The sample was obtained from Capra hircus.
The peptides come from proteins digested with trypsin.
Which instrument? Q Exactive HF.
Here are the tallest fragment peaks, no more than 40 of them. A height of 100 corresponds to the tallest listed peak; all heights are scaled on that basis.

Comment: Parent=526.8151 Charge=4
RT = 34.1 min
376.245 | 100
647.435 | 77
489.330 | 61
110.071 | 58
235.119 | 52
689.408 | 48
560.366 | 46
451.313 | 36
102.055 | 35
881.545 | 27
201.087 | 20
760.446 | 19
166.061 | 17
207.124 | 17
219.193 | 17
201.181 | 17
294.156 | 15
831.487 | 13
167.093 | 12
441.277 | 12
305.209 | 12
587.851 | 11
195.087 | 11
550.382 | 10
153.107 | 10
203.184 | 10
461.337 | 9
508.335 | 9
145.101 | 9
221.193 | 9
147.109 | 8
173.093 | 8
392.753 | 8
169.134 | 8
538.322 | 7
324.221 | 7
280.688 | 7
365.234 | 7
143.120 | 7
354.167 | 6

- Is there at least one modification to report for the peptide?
  Yes, modified as follows: an iTRAQ 8-plex tag on the N-terminus and an iTRAQ 8-plex tag on K15.

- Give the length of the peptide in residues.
  The peptide is 15 residues long.

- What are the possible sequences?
  (+304.21)-AIAEAAVVGHPHPVK(+304.21) (near certain)

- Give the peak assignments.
  102.055 Imm-E, 110.071 Imm-H, 167.093 internal GH-CO, 173.093 internal AE-CO, 195.087 internal GH, 201.087 internal AE, 207.124 internal HP-CO, 235.119 internal HP, 294.156 internal VGH, 305.209 tag ion, 324.221 y3(2+), 376.245 b1, 392.753 y4(2+), 441.277 y5(2+), 451.313 y1, 461.337 a2, 489.330 b2, 538.322 y7(2+), 550.382 y2, 560.366 b3, 587.851 y8(2+), 647.435 y3, 689.408 b4, 760.446 b5, 831.487 b6, 881.545 y5

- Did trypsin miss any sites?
  No, none.

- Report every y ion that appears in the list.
  y1, y2, y3, y4, y5, y7 and y8.

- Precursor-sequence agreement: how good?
  The error is -4.8 ppm relative to the theoretical m/z of 526.8176.